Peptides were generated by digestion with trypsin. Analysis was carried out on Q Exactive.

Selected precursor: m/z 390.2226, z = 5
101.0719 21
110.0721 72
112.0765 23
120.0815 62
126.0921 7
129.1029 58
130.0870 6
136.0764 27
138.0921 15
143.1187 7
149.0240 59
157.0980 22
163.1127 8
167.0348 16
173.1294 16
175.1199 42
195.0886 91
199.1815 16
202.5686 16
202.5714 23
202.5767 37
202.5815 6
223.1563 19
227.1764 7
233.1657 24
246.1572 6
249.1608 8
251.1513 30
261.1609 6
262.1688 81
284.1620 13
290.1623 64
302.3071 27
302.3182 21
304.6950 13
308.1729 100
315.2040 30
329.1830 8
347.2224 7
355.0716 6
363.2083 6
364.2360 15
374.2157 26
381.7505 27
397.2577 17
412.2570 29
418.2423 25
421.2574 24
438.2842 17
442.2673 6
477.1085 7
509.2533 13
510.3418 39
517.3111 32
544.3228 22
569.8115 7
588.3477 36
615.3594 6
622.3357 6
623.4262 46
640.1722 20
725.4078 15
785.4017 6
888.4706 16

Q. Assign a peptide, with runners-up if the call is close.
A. HGILQFLHIYHAVKDR 0.99

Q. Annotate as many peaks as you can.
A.
| m/z | ion |
|---|---|
| 101.0719 | imm. Q |
| 110.0721 | imm. H |
| 120.0815 | imm. F |
| 136.0764 | imm. Y |
| 175.1199 | y1 |
| 195.0886 | b2 |
| 290.1623 | b3-H2O |
| 308.1729 | b3 |
| 363.2083 | y6 2+ |
| 364.2360 | internal LHI |
| 412.2570 | internal GILQ |
| 418.2423 | y3 |
| 421.2574 | b4 |
| 517.3111 | y4 |
| 569.8115 | y9 2+ |
| 588.3477 | y5 |
| 725.4078 | y6 |
| 888.4706 | y7 |